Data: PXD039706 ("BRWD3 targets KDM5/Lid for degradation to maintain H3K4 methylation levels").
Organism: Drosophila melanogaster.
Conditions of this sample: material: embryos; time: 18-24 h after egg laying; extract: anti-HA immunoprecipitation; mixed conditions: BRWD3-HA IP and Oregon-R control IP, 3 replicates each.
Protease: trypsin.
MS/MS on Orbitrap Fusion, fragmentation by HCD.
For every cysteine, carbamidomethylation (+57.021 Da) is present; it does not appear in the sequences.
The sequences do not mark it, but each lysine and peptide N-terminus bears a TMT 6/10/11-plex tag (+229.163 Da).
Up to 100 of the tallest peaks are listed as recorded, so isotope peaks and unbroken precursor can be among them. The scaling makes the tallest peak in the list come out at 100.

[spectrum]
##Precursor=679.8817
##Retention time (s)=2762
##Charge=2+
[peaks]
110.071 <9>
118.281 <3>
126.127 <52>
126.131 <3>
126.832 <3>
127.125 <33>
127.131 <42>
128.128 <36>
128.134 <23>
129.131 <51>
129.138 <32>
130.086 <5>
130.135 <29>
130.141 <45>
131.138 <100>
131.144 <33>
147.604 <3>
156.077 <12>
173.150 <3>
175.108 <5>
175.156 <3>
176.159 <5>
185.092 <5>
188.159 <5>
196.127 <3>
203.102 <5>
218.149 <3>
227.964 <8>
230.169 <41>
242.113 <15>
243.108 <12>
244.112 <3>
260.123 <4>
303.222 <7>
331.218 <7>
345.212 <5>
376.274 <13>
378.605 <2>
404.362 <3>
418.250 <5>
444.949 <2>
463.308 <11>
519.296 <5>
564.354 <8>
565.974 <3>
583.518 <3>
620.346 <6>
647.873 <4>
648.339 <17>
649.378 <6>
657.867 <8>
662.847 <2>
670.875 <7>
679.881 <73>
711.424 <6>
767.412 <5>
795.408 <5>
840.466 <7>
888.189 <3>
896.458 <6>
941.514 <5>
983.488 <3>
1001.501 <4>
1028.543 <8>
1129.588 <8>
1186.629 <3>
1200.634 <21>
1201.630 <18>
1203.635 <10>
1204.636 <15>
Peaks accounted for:
126.13 tag reporter
126.13 tag reporter
127.13 tag reporter
127.13 tag reporter
128.13 tag reporter
128.13 tag reporter
129.13 tag reporter
129.14 tag reporter
130.14 tag reporter
130.14 tag reporter
131.14 tag reporter
131.14 tag reporter
230.17 intact tag
303.22 a1
331.22 b1
376.27 y1
418.25 b2
463.31 y2
519.30 b3
564.35 y3
620.35 a4
648.34 b4
670.88 p-H2O++
679.88 p++
711.42 y4
767.41 a5
795.41 b5
840.47 y5
896.46 b6
941.51 y6
983.49 b7
1028.54 y7
Putative IDs:
1) TSTEFTSK - high
Calculated monoisotopic mass: 1357.7495 Da; Cleavages seen: 7 of 7; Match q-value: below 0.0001; Protein: ATP-dependent RNA helicase DHX15 homolog (Dhx15, Q7K3M5); Residues: 609-616; Protein's organism: Drosophila melanogaster; Observed mass: 1357.749 Da